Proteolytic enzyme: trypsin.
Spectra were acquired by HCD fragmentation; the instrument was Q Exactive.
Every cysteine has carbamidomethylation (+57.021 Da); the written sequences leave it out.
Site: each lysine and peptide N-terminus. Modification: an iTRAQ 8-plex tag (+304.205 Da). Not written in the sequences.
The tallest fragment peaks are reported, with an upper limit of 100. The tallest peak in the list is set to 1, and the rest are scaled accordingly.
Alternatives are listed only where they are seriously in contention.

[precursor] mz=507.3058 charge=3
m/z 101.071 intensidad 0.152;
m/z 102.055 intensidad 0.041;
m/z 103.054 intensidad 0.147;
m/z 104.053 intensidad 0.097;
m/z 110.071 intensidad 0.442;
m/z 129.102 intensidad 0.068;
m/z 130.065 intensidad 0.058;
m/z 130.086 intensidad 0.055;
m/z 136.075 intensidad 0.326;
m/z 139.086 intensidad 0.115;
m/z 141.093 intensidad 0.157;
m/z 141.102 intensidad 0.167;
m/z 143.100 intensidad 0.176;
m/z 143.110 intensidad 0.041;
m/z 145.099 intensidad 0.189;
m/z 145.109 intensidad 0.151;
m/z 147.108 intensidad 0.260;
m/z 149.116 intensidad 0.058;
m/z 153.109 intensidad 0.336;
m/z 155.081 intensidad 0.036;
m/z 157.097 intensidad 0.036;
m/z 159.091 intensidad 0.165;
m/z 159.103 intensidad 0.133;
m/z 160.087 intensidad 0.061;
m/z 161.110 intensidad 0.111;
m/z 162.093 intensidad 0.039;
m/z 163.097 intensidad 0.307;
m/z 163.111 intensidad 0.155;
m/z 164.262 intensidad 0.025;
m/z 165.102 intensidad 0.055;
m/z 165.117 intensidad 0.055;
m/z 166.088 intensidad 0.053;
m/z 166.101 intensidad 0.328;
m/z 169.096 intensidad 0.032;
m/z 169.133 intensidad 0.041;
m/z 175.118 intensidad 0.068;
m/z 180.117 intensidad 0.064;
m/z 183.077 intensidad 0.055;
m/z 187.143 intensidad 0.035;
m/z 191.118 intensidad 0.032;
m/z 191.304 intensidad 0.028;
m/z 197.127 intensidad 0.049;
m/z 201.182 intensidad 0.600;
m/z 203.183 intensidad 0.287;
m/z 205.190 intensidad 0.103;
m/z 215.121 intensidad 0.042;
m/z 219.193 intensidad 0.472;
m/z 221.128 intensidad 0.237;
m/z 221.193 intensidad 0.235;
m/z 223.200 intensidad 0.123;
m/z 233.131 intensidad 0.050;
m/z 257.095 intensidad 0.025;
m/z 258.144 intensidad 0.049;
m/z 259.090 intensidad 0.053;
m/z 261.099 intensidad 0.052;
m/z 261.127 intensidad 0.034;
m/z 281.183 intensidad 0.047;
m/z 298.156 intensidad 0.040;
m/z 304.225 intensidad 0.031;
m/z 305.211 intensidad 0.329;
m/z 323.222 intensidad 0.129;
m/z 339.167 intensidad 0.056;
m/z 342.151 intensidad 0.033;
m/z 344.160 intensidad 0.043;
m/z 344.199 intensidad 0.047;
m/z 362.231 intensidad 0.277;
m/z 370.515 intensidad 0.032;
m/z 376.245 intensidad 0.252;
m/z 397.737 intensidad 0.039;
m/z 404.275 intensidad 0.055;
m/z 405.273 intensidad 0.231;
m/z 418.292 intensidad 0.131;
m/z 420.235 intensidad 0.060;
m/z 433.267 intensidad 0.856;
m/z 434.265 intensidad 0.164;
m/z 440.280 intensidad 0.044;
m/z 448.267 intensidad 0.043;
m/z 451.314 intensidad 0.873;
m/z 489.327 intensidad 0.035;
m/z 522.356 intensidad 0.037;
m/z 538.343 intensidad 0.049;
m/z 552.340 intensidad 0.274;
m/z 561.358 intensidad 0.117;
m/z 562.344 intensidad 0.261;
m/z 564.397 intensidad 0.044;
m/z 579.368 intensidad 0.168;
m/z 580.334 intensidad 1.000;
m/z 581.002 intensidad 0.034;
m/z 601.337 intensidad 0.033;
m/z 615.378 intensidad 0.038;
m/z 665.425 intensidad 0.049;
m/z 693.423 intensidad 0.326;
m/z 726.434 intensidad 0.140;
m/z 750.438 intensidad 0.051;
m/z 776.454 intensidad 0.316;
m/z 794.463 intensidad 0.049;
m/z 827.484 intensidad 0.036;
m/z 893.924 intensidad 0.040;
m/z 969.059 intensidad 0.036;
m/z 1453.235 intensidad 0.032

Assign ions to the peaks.
101.071 is imm. Q, 305.211 is cleaved tag, 362.231 is b1, 405.273 is a2, 433.267 is b2, 451.314 is y1, 552.340 is a3, 561.358 is y2-H2O, 562.344 is y2-NH3, 579.368 is y2, 580.334 is b3, 665.425 is a4, 693.423 is b4, 726.434 is y3, 776.454 is b5-H2O, 794.463 is b5, 827.484 is y4

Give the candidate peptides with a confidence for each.
1. GAFLTFQK (prob. 99%)

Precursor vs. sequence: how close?
A theoretical m/z of 507.3079 puts the error at -4.2 ppm.

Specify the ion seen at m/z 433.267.
Assignment for m/z 433.267: b2, i.e. the first 2 residues (GA), charge 1+.